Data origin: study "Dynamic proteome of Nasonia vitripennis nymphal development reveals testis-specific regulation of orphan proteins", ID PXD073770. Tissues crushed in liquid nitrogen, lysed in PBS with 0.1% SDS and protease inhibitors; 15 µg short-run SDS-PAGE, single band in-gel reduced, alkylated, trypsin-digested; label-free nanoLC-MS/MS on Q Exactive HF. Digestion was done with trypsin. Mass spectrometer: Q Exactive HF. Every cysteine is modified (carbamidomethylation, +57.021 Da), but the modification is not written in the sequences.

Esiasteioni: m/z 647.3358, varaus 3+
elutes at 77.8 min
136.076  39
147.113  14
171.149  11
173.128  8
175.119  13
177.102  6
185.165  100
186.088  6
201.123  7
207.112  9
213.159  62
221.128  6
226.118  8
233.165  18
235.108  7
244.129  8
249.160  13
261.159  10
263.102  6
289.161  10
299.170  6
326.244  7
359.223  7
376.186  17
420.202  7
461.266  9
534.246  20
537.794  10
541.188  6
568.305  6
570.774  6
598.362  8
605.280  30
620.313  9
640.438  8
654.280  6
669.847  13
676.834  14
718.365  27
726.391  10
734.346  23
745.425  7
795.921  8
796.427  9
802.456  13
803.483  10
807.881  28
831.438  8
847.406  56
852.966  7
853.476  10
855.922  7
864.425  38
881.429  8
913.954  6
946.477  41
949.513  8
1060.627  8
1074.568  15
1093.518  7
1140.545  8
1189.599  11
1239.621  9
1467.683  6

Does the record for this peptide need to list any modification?
No reportable modification.

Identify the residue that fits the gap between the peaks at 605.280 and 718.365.
The match is leucine or isoleucine (L/I): gap 113.085, residue mass 113.084.

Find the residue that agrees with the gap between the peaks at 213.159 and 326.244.
The two peaks differ by 113.085; this matches leucine or isoleucine (L/I), residue mass 113.084.

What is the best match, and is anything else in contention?
LVLFDYDKVELANMNR
Confidence: confident

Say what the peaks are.
m/z 185.165: a2
m/z 213.159: b2
m/z 847.406: y7
m/z 946.477: y8
m/z 136.076: immonium Y
m/z 864.425: y14²⁺
m/z 605.280: y5
m/z 807.881: y13²⁺
m/z 718.365: y6
m/z 734.346: y12²⁺
m/z 534.246: y4
m/z 233.165: int LF-CO
m/z 376.186: int LFD
m/z 1074.568: y9
m/z 676.834: y11²⁺
m/z 175.119: y1
m/z 1189.599: y10
m/z 537.794: y9²⁺
m/z 261.159: int LF
m/z 289.161: y2
m/z 244.129: int DK
m/z 420.202: y3
m/z 326.244: b3
m/z 235.108: int FD-CO
m/z 299.170: int LAN
m/z 541.188: int FDYD
m/z 1467.683: y12
m/z 263.102: int FD
m/z 186.088: int AN
m/z 913.954: y15²⁺

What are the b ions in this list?
b2 and b3.

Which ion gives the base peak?
Peak at m/z 185.165, assigned a2: the first 2 residues (LV), charge 1+, minus CO.

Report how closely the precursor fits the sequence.
theoretical_mz=647.3364; error=-0.9 ppm.